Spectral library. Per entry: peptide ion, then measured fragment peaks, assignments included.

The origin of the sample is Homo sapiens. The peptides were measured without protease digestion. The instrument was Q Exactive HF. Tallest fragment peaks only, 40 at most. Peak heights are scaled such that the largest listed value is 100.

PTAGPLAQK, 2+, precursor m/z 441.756
70.066 100 immonium P
72.082 4
83.685 3
83.691 10
84.082 3 immonium K-NH3
101.071 3 immonium Q
129.066 3 internal-AG
129.103 15 y1-H2O
130.755 3
130.764 6
130.770 15
130.782 6
147.077 9
147.113 11 y1
171.113 30 a2
175.072 3
181.098 7 b2-H2O
199.108 20 b2
209.625 3
212.104 2
214.083 9
232.093 3
252.135 3 b3-H2O
258.145 3 y2-NH3
275.171 3 y2
327.167 3 b4
341.219 24
346.210 5 y3
352.693 2
385.221 3
410.240 8 internal-PLAQ
466.227 3
509.311 3
523.079 5
552.315 25
556.345 5 y5
613.368 11 y6
639.342 4
684.404 23 y7
785.450 14 y8
ID confidence: 99%

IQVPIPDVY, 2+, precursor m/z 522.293
83.094 6
83.675 48
86.097 61 immonium L/I
105.167 7
108.215 6
120.081 8
130.715 6
130.727 12
130.739 54
130.750 22
136.076 66 immonium Y
149.312 7
165.055 39
171.460 7
172.367 6
182.081 100 y1
183.150 12 internal-PI-CO
187.108 7
210.288 7
211.144 36 internal-PI
213.087 62 internal-PD
213.097 6
242.150 91 b2
266.149 7
281.149 14 y2
284.161 8
310.213 9 internal-VPI
312.156 33 internal-PDV
341.219 33 b3
383.634 7
423.223 56 internal-PIPD
438.272 11 b4
448.980 8
493.230 11 y4
497.121 7
518.350 8
525.297 8
551.355 32 b5
726.625 10
1084.014 12
ID confidence: 99%

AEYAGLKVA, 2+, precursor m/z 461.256
70.066 17
72.082 13 immonium V
74.061 8
84.082 7 immonium K-NH3
86.097 39 immonium L/I
90.056 5 y1
102.056 18 immonium E
110.072 6
116.071 100
120.081 8
129.103 37
136.076 40 immonium Y
155.082 16
173.093 84 a2
201.087 82 b2
203.103 21
207.113 9
213.124 7
231.098 11
242.186 5
310.151 11
317.219 12 y3
359.029 11
381.189 16
398.276 9 internal-GLKV
423.237 10
466.278 10
487.324 8 y5
494.274 47
558.361 9 y6
579.293 5
585.258 6
589.346 6
605.304 9
607.360 22
623.317 6
633.381 7
692.374 28
694.354 28
722.426 12
ID confidence: 99%

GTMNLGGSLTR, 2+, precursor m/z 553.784
83.681 12
83.688 6
86.097 22 immonium L/I
104.053 28 immonium M
105.164 3
110.072 2
120.081 2
129.102 3
130.727 2
130.737 3
130.747 6
130.753 10
130.762 6
131.082 2 a2
136.076 3
150.761 2
157.134 2
159.076 3 b2
175.120 6 y1
219.149 2
246.091 9 internal-MN
272.107 8 b3-H2O
292.105 7
414.452 2
478.704 2
497.776 3
505.811 3
517.244 2 b5
523.010 4
530.201 2
533.305 13 y5
590.326 100 y6
694.940 2
703.410 26 y7
730.697 3
800.427 4 y8-NH3
817.454 38 y8
860.483 3
931.468 4 y9-NH3
1106.621 8
ID confidence: 99%

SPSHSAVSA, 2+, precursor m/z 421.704
60.045 49 a1
70.066 21 immonium P
72.082 36 immonium V
83.672 7
83.678 5
84.082 7
86.097 7
87.045 11
90.056 33 y1
110.072 13 immonium H
129.103 11
130.737 12
130.747 6
131.082 6
157.097 10 a2
159.077 13 y2-H2O
177.087 100 y2
185.093 5 b2
187.108 5 internal-VS
225.099 7 internal-SH
270.133 7
275.124 3 b6-H2O++
284.130 8 b6++
296.136 3 internal-HSA
333.664 6 b7++
391.172 3 b4-H2O
403.996 15
409.183 12 b4
462.212 4
480.220 6 internal-PSHSA
482.238 4
496.216 4 b5
521.247 3
522.963 3
549.243 25 b6-H2O
567.253 33 b6
579.290 3 internal-PSHSAV
638.327 28 a7
648.312 14 b7-H2O
666.322 12 b7
ID confidence: 99%